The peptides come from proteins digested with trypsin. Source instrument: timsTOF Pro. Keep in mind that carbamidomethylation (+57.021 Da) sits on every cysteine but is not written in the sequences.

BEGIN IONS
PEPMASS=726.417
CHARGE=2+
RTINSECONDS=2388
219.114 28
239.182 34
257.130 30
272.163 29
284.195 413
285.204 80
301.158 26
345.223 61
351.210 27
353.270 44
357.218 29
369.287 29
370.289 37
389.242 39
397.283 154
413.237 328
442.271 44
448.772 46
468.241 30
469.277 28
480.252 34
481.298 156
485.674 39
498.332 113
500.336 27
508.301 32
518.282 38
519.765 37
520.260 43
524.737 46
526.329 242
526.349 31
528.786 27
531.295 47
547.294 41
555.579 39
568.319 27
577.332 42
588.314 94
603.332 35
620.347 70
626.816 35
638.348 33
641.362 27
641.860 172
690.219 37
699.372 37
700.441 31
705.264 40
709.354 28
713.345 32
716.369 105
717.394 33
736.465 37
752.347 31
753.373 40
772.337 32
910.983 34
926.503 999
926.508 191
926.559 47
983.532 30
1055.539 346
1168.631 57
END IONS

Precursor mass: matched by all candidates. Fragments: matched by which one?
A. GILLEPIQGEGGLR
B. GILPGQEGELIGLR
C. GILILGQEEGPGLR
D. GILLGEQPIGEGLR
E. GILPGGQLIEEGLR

Answer: A, GILLEPIQGEGGLR.

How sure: 0.99
What each peak is: 284.195: b3, 345.223: y3, 369.287: a4, 397.283: b4, 498.332: a5, 519.765: y10-17^2, 526.329: b5, 531.295: y5, 588.314: y6, 641.362: y12^2, 716.369: y7, 736.465: b7, 926.503: y9, 1055.539: y10, 1168.631: y11